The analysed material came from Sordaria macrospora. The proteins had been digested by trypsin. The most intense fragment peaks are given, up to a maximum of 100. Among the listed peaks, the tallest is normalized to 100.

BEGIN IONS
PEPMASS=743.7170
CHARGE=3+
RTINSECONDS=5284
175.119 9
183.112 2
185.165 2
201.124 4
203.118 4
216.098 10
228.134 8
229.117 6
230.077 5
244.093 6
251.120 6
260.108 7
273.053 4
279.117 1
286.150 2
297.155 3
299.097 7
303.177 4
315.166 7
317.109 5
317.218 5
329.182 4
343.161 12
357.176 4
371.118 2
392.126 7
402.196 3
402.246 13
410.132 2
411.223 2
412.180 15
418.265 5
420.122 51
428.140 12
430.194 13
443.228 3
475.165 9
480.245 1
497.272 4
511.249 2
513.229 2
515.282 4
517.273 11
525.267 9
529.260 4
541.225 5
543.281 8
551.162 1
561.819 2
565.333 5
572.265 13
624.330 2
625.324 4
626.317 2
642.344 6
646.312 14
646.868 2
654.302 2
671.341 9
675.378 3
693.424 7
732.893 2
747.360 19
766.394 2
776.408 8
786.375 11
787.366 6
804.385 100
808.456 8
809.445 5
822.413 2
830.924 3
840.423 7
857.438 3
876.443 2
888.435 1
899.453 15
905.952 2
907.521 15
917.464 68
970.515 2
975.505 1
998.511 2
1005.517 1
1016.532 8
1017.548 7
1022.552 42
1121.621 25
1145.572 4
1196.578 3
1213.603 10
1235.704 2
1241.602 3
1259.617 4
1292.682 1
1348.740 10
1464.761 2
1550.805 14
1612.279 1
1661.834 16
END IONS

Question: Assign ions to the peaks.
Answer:
* 175.119 = y1
* 201.124 = a2
* 216.098 = internal-SQ
* 228.134 = internal-LN
* 229.117 = b2
* 230.077 = internal-DN
* 244.093 = internal-NE
* 286.150 = y2-NH3
* 299.097 = internal-DNS-H2O
* 303.177 = y2
* 315.166 = a3
* 317.109 = internal-DNS
* 329.182 = internal-SQL
* 343.161 = b3
* 357.176 = internal-LNE
* 402.196 = a4
* 402.246 = y3
* 412.180 = b4-H2O
* 430.194 = b4
* 515.282 = a5
* 517.273 = y4
* 525.267 = b5-H2O
* 543.281 = b5
* 624.330 = b6-H2O
* 625.324 = b6-NH3
* 642.344 = b6
* 646.312 = y5
* 747.360 = y6
* 786.375 = y7-H2O
* 787.366 = y7-NH3
* 804.385 = y7
* 857.438 = b8
* 899.453 = y8-H2O
* 917.464 = y8
* 970.515 = b9
* 998.511 = y9-H2O
* 1016.532 = y9
* 1145.572 = y10
* 1196.578 = b11-NH3
* 1213.603 = b11
* 1241.602 = y11-H2O
* 1259.617 = y11
* 1464.761 = b14-H2O

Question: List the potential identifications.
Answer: LDNSIVSQLNEVLGTEDVQR, high